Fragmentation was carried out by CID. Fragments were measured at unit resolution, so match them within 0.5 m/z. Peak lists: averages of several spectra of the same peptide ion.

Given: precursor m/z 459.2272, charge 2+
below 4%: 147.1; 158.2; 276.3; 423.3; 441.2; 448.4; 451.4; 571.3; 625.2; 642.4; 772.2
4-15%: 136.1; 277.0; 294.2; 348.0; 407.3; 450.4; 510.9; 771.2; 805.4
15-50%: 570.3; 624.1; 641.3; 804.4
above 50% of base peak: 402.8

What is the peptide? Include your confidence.
ISM[Oxidation]YLM[Oxidation]K (confidence 99%)

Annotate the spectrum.
136.1  imm. Y
147.1  y1
294.2  y2
348.0  b3
402.8  y6++
407.3  y3
450.4  p-H2O++
570.3  y4
571.3  y4 M+1
624.1  b5
625.2  b5 M+1
771.2  b6
772.2  b6 M+1
804.4  y6
805.4  y6 M+1

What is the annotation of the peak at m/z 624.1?
The ion b5 gives the peak at m/z 624.1; it corresponds to the first 5 residues (ISMYL), charge 1+.